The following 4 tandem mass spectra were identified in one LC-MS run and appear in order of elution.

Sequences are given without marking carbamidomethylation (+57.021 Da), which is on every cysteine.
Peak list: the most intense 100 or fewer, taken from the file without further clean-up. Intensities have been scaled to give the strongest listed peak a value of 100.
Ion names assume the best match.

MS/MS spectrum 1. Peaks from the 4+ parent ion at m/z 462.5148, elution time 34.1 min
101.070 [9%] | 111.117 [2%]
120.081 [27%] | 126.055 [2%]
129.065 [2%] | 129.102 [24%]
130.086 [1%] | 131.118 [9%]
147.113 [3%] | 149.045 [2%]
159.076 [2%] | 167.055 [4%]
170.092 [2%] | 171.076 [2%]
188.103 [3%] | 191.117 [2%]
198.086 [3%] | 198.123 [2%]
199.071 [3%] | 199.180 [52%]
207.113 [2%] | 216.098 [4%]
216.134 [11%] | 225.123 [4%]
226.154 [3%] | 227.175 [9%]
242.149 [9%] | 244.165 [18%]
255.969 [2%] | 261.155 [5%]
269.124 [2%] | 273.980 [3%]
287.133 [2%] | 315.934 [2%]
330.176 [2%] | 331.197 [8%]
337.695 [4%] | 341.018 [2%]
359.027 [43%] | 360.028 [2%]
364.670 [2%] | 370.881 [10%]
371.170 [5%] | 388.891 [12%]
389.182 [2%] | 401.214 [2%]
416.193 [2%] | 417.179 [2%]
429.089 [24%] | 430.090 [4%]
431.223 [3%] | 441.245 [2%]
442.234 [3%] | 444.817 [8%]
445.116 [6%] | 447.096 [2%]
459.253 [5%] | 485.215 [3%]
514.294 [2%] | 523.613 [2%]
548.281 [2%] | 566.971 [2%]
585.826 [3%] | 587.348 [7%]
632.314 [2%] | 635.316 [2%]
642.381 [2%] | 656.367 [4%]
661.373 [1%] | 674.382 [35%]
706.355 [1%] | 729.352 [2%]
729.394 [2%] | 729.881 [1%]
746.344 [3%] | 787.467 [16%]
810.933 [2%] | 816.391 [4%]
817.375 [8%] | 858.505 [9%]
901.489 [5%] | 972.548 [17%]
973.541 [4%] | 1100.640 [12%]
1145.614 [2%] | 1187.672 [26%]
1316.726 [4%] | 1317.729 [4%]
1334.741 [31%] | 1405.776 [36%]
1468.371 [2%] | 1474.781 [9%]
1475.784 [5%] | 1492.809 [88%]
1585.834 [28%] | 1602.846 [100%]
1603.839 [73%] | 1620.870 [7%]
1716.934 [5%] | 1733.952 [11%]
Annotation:
y1 +K: 147.113
y2 +P: 244.165
y3 +S: 331.197
y4 +Q: 459.253
y5 +K: 587.348
y6 +S: 674.382
y6++: 337.695
y7 +L: 787.467
y8 +A: 858.505
y9 +N: 972.548
y10 +K: 1100.640
y11 +S: 1187.672
y12 +F: 1334.741
y13 +A: 1405.776
y14 +S: 1492.809
y15 +Q: 1620.870
y15++: 810.933
y16 +L: 1733.952
b2 +LL: 227.175
y1-H2O: 129.102
y1-NH3: 130.086
y2-H2O: 226.154
y4-H2O: 441.245
y4-NH3: 442.234
y6-H2O: 656.367
y11-NH3++: 585.826
y12-H2O: 1316.726
y15-H2O: 1602.846
y16-NH3: 1716.934
b7-H2O: 729.394
a2: 199.180
internal-SA: 159.076
internal-QS-CO: 188.103
internal-QS-H2O: 198.086
internal-SK-H2O: 198.123
internal-QS: 216.098
internal-SK: 216.134
internal-LQ: 242.149
internal-QSA-H2O: 269.124
internal-QSA: 287.133
internal-SKN: 330.176
internal-SKNA: 401.214
internal-SKQS: 431.223
imm. Q: 101.070
imm. F: 120.081
y12-H2O isotope: 1317.729
y15-H2O isotope: 1603.839
Peptide candidates:
#1 LLQSAFSKNALSKQSPK (0.99)

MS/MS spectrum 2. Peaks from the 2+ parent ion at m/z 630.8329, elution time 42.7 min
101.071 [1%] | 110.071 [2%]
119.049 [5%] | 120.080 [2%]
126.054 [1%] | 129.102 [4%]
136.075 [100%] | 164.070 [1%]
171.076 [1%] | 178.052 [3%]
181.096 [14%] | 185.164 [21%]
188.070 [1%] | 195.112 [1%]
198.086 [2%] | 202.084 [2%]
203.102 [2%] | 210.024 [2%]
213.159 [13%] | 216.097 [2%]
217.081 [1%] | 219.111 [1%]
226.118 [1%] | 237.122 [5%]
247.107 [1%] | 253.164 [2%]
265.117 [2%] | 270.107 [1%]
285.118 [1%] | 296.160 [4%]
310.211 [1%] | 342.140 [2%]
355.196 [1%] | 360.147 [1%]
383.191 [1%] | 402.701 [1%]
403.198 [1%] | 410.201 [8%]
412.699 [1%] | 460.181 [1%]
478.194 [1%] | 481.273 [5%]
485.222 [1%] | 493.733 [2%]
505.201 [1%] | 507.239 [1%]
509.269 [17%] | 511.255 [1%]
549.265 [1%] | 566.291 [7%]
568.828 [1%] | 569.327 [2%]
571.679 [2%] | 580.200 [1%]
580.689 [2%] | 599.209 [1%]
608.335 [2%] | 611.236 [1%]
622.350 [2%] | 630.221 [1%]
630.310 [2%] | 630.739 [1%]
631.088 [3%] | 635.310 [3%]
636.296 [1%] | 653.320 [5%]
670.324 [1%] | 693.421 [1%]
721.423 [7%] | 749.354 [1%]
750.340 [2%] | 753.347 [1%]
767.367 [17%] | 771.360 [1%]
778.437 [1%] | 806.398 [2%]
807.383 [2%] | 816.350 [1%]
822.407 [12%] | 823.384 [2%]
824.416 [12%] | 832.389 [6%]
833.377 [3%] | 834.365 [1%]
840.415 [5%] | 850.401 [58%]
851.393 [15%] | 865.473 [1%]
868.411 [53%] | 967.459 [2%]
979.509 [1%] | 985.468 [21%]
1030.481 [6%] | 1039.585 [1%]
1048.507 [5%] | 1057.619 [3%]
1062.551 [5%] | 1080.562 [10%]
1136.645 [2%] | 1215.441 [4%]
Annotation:
y1 +Y-(amid): 181.096
y7: 753.347
y10 +PPT: 1048.507
b2 +VL: 213.159
b3 +P: 310.211
b6 +PTN: 622.350
b7 +V: 721.423
b8 +G: 778.437
b9 +S: 865.473
b10 +N: 979.509
b11 +T: 1080.562
y10-H2O: 1030.481
b11-H2O: 1062.551
a2: 185.164
a7: 693.421
internal-PPT: 296.160
internal-GSNT: 360.147
internal-PPTN: 410.201
internal-PPTNV: 509.269
internal-PPTNVG: 566.291
imm. Y: 136.075
Peptide candidates:
#1 VLPPTNVGSNTY-(amid) (0.95)

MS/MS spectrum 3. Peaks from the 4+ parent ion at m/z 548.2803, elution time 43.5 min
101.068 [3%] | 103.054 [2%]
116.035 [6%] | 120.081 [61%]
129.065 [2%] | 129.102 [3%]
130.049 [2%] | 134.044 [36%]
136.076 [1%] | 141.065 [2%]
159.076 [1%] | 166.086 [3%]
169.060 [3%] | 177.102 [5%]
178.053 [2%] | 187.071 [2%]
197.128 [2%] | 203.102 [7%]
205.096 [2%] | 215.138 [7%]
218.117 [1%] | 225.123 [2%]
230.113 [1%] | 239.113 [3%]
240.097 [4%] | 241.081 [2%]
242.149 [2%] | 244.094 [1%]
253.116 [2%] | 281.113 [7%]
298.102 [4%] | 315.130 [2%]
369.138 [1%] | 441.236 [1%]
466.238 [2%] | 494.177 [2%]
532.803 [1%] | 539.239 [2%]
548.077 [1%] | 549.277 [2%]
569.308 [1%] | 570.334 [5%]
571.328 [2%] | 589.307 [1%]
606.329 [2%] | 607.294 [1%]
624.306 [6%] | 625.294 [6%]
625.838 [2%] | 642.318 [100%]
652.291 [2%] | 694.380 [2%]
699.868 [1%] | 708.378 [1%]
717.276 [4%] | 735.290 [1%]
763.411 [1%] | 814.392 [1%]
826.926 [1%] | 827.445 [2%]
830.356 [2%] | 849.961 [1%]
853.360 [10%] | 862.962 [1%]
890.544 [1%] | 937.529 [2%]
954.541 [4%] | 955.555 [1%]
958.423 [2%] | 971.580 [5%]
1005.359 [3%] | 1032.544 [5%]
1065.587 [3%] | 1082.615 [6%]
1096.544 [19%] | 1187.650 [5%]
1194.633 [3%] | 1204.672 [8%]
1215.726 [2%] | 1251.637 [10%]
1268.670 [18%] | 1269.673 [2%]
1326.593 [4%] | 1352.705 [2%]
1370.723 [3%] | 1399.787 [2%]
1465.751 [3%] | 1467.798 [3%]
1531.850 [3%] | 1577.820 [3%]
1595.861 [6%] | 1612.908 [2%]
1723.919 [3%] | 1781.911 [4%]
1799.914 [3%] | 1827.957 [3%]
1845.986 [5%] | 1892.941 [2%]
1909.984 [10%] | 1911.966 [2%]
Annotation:
y1 +D: 134.044
y2 +F: 281.113
b2 +QL: 242.149
b5 +ERD: 642.318
b12: 1467.798
b13 +Q: 1595.861
b14 +Q: 1723.919
b16 +EG: 1909.984
y1-H2O: 116.035
b2-NH3: 225.123
b5-H2O: 624.306
b5-NH3: 625.294
b16-CH4SO: 1845.986
b16-NH3: 1892.941
internal-EG-CO: 159.076
internal-EG-H2O: 169.060
internal-GF-CO: 177.102
internal-EG: 187.071
internal-GF: 205.096
internal-QEG: 315.130
imm. F: 120.081
Peptide candidates:
#1 QLERDPRIKM(ox)ALQQEGFD (0.90)

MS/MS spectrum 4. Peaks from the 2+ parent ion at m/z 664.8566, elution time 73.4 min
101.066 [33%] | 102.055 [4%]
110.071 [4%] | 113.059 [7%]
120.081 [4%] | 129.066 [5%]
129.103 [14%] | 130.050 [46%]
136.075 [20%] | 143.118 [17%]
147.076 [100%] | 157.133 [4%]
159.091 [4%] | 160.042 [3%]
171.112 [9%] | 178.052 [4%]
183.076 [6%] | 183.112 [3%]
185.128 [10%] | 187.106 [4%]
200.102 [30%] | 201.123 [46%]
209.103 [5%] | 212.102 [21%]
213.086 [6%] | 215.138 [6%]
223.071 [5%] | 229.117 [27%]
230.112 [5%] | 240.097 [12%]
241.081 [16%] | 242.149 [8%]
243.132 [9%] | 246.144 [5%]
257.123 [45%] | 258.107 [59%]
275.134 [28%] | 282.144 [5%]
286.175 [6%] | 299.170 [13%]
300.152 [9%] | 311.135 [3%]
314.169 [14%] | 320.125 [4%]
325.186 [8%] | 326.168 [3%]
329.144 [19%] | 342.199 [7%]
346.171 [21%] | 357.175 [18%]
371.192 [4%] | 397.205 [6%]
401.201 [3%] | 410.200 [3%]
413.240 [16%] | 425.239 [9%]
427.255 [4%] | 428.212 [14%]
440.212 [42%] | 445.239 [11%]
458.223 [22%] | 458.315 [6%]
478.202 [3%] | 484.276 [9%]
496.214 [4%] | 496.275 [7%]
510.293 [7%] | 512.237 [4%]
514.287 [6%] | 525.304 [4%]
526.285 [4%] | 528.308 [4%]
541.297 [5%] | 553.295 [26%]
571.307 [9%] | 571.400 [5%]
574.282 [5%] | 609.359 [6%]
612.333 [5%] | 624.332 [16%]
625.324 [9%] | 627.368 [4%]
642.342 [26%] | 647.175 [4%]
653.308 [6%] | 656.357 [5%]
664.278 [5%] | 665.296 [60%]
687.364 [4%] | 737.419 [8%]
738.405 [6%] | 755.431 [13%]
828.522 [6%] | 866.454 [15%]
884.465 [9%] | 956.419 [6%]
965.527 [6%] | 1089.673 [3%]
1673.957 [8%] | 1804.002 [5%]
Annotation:
y1 +Q: 147.076
y2 +Q: 275.134
y3 +A: 346.171
y4 +V: 445.239
y5 +E: 574.282
y6 +L: 687.364
b2 +DL: 229.117
b3 +Q: 357.175
b4 +T: 458.223
b5 +L: 571.307
b6 +A: 642.342
b7 +L: 755.431
b8 +E: 884.465
y1-H2O: 129.066
y1-NH3: 130.050
y2-H2O: 257.123
y2-NH3: 258.107
y3-NH3: 329.144
y4-NH3: 428.212
b4-H2O: 440.212
b5-H2O: 553.295
b6-H2O: 624.332
b7-H2O: 737.419
b7-NH3: 738.405
b8-H2O: 866.454
b9-H2O: 965.527
a2: 201.123
internal-VA-CO: 143.118
internal-LA-CO: 157.133
internal-VA: 171.112
internal-LA: 185.128
internal-AQ: 200.102
internal-QT-H2O: 212.102
internal-TL: 215.138
internal-QT: 230.112
internal-LQ: 242.149
internal-LE: 243.132
internal-EVA-H2O: 282.144
internal-TLA: 286.175
internal-VAQ: 299.170
internal-EVA: 300.152
internal-ALE: 314.169
internal-LEV: 342.199
internal-ALEV: 413.240
internal-LALE: 427.255
imm. E: 102.055
Peptide candidates:
#1 DLQTLALEVAQQ (0.99)

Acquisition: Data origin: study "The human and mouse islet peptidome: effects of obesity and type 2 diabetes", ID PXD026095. Species in the dataset: Homo sapiens and Mus musculus. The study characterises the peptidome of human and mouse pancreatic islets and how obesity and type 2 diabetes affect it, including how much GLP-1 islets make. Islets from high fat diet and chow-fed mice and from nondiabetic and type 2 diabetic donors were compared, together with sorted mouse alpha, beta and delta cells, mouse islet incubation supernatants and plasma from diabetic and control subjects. The peptides were measured without protease digestion. Spectra were acquired on Q Exactive.